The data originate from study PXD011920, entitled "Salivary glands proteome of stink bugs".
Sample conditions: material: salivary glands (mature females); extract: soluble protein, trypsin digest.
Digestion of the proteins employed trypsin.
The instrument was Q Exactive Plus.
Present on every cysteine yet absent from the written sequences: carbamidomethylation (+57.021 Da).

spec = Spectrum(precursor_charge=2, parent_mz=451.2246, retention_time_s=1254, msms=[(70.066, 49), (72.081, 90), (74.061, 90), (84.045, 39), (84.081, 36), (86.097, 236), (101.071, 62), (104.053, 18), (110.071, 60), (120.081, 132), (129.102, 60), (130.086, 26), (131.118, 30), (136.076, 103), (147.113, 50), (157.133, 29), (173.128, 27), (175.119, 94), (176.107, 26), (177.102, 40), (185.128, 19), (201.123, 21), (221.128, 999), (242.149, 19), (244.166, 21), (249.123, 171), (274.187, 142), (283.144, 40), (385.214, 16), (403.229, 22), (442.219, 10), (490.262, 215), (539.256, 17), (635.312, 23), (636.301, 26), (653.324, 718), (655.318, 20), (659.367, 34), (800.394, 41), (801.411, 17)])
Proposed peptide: TFYSEVR
Estimated confidence: 0.99
Modified residues: none
Molecular formula: C41H60N10O13
Cleavages seen: 6 of 6
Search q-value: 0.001
Order not shown by the fragments: none
Ions assigned:
m/z 175.119: y1
m/z 274.187: y2
m/z 403.229: y3
m/z 490.262: y4
m/z 653.324: y5
m/z 800.394: y6
m/z 249.123: b2
m/z 635.312: y5-H2O
m/z 636.301: y5-NH3
m/z 74.061: a1
m/z 221.128: a2
m/z 442.219: precursor-H2O 2+
m/z 72.081: Imm-V
m/z 84.045: Imm-E-H2O
m/z 120.081: Imm-F
m/z 136.076: Imm-Y